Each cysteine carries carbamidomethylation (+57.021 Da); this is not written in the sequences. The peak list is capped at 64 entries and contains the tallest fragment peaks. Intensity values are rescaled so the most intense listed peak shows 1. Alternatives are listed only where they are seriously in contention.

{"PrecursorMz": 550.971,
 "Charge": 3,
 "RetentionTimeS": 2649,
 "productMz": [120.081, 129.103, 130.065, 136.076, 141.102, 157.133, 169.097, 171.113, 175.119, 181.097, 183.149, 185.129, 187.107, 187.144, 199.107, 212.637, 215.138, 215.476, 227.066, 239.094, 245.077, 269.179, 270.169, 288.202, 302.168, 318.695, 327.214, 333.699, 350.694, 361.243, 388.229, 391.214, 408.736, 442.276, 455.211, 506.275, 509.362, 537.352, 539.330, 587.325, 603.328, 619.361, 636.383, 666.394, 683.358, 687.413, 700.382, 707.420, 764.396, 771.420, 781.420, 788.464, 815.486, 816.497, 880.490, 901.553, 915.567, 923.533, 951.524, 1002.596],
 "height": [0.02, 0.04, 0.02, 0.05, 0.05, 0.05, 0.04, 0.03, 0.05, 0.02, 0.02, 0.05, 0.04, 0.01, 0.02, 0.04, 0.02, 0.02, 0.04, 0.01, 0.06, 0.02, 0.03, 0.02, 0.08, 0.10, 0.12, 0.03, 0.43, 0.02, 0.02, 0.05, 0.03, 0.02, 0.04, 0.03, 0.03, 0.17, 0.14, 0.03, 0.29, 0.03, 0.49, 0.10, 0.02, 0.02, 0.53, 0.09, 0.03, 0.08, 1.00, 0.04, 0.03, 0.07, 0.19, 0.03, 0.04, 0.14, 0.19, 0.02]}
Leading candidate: RGLPLEDVAPPAM[+15.9949]LR
Reliability: firm, 99%
Modifications: oxidation on M13
Molecular formula: C72H123N21O21S
Monoisotopic mass: 1649.8923 Da
Intensity explained: 86%
Backbone bonds with an ion: 11 of 14
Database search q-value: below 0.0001
Species: Frankia alni
Neutral mass: 1649.891 Da
Residues whose order the peaks leave open: R1-L3, A12-M13
Peak identities: 175.119 is y(1); 288.202 is y(2); 506.275 is y(4); 603.328 is y(5); 302.168 is y(5)++; 700.382 is y(6); 350.694 is y(6)++; 771.420 is y(7); 327.214 is b(3); 212.637 is b(4)++; 537.352 is b(5); 269.179 is b(5)++; 666.394 is b(6); 333.699 is b(6)++; 781.420 is b(7); 391.214 is b(7)++; 880.490 is b(8); 951.524 is b(9); 442.276 is y(4)-CH4SO; 539.330 is y(5)-CH4SO; 270.169 is y(5)-CH4SO++; 636.383 is y(6)-CH4SO; 683.358 is y(6)-NH3; 318.695 is y(6)-CH4SO++; 707.420 is y(7)-CH4SO; 764.396 is b(7)-NH3; 923.533 is a(9); 141.102 is AP-CO internal; 169.097 is AP internal; 171.113 is GL internal; 227.066 is ED-H2O internal; 245.077 is ED internal; 455.211 is PLED internal

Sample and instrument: The sample was obtained from Frankia alni ACN14a. The sample: strain: ACN14a. The enzyme used for digestion was trypsin. The instrument was Q Exactive.